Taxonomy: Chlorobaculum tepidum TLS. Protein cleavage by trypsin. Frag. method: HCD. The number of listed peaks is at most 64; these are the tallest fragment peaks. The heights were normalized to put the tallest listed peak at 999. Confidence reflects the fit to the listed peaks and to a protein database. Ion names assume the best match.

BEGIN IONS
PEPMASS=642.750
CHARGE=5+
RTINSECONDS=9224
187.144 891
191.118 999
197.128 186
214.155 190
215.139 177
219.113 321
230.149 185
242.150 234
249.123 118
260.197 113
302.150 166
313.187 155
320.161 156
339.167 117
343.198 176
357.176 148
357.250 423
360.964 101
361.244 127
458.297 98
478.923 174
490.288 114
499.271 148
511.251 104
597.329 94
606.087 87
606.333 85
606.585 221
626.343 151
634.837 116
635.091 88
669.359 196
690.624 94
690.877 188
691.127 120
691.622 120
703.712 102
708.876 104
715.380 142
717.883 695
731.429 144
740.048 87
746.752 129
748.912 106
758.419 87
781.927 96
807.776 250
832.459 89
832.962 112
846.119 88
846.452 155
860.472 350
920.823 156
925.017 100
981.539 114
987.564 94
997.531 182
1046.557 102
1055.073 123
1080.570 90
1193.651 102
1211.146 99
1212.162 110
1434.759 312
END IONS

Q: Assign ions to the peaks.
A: a2 at 191.118, internal TI-CO at 187.144, y13 2+ at 717.883, y7 at 860.472, b2 at 219.113, y13 at 1434.759, y22 3+ at 807.776, internal IQ at 242.150, y12 2+ at 669.359, internal IQ-CO at 214.155, internal PV at 197.128, internal TK at 230.149, y8 at 997.531, internal TI at 215.139, internal TIQ at 343.198, y13 3+ at 478.923, b3-H2O at 302.150, b3 at 320.161, y23 3+ M+1 at 846.452, internal PSK at 313.187, internal QID at 357.176, y8 2+ at 499.271, y6 at 731.429, y3 at 361.244, y19 2+ at 1055.073, internal FT at 249.123, internal PSGP at 339.167, y4 at 490.288, y18 2+ at 981.539, y2 at 260.197, y15 2+ M+1 at 832.962, y13-H2O 2+ at 708.876, y19 3+ at 703.712, y10 at 1193.651, y19-NH3 2+ at 1046.557, y14 2+ at 781.927, y10 2+ at 597.329, y15 2+ at 832.459, y23 3+ at 846.119

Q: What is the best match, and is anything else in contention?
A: AFTIQIDPSKFNLATKPSGPVHEQLETLK
Conf.: 99%